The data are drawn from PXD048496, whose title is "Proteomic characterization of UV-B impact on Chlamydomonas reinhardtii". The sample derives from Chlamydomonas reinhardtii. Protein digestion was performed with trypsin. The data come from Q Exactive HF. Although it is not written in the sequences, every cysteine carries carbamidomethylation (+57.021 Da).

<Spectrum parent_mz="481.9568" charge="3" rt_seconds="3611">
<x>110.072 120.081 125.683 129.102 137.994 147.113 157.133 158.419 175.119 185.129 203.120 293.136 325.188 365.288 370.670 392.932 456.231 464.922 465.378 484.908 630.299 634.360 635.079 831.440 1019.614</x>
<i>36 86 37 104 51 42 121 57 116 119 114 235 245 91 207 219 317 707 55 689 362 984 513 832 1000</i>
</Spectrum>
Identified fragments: 129.102 [y(1)-18], 147.113 [y(1)], 157.133 [a(2)], 185.129 [b(2)], 634.360 [y(5)]
Top candidate: ALATAAVIVPNLYK [60%]